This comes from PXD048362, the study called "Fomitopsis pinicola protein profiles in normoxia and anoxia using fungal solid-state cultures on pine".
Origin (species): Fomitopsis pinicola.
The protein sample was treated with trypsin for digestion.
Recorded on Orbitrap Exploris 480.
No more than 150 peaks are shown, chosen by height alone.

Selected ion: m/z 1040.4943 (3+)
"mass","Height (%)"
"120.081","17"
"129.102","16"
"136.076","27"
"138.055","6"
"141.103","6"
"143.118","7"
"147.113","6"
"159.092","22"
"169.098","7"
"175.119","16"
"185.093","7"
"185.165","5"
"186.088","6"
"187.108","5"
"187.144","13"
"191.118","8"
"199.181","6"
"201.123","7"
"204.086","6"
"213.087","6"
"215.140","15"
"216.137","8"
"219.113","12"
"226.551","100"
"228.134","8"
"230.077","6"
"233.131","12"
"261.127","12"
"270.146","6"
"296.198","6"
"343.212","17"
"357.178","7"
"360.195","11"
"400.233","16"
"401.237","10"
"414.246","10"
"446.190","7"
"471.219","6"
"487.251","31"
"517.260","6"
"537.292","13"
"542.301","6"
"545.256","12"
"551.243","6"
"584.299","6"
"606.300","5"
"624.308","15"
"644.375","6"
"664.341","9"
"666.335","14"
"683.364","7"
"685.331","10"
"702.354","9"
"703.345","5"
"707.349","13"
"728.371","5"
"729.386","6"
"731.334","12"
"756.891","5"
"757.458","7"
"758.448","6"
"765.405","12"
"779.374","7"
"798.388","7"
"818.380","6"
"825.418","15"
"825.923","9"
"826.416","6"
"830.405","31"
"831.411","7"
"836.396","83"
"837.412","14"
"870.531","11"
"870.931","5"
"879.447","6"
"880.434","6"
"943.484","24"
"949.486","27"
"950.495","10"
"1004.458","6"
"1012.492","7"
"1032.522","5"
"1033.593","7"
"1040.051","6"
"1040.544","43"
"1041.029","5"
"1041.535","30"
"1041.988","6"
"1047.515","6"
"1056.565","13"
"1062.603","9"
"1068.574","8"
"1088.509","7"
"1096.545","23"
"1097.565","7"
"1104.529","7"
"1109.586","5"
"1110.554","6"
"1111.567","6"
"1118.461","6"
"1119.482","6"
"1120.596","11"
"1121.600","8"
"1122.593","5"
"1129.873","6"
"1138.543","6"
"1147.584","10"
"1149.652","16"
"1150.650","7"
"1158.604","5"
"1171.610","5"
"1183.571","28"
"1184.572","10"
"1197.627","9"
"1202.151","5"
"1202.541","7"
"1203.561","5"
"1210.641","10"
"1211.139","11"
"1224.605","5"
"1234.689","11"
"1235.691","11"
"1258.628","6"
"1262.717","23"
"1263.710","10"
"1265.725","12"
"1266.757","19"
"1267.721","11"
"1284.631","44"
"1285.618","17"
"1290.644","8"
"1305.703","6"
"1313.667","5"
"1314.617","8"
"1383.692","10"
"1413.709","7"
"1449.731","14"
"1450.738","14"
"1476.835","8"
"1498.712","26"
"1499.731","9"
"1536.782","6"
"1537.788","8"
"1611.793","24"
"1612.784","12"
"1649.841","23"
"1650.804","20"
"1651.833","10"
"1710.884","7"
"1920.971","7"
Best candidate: VGAFMC(+57.02)SYNAVNGVPSC(+57.02)ANSYLLQDILR, 90%
PTMs: carbamidomethylation on C6 and carbamidomethylation on C17 | Cleavages seen: 9 of 27 | Residues whose order the peaks leave open: V1-A3, F4-V14, P15-C17, N19-S20, Q24-L27
Assigned peaks: 120.081 F immonium, 129.102 a2, 136.076 Y immonium, 175.119 y1, 228.134 b3, 644.375 y5, 757.458 y6, 825.418 y14 2+, 825.923 y14 2+ M+1, 870.531 y7, 1033.593 y8, 1234.689 y10, 1235.691 y10 M+1, 1305.703 y11, 1649.841 y14